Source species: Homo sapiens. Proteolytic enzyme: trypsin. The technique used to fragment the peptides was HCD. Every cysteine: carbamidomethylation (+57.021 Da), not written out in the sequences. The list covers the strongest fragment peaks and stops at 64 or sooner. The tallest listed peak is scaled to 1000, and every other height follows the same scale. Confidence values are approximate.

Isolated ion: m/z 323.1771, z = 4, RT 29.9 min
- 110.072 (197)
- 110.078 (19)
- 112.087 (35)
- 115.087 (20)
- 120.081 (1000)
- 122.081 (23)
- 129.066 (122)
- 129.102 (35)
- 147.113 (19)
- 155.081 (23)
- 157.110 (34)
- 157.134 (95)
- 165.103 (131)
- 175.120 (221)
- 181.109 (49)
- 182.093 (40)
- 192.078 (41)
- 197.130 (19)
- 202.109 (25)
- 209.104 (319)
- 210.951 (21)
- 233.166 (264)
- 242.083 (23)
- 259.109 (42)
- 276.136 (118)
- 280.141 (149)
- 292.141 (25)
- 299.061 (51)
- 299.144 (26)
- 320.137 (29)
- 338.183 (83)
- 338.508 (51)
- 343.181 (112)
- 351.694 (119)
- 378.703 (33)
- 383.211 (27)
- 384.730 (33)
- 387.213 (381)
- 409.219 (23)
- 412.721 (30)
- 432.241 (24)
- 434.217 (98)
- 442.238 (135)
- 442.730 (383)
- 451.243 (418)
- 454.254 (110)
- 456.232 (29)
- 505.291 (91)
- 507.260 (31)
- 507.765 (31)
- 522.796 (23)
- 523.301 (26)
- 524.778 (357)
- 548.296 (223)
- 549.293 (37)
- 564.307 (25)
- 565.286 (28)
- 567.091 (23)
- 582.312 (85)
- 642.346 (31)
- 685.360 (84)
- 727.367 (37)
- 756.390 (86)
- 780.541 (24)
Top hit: GALFQAHARYR [almost certain]
Bonds covered: 7 of 10; Precursor neutral mass: 1288.679 Da
Interpreted peaks:
  175.120 y1
  338.183 y2
  351.694 y5++
  387.213 y6++
  451.243 y7++
  524.778 y8++
  129.066 b2
  157.110 y1-H2O
  548.296 y4-NH3
  685.360 y5-NH3
  343.181 y5-NH3++
  756.390 y6-NH3
  378.703 y6-NH3++
  442.730 y7-NH3++
  549.293 b10-H2O++
  181.109 internal AH-CO
  209.104 internal AH
  276.136 internal FQ
  280.141 internal AHA
  110.072 imm(H)
  112.087 imm(R-NH3)
  120.081 imm(F)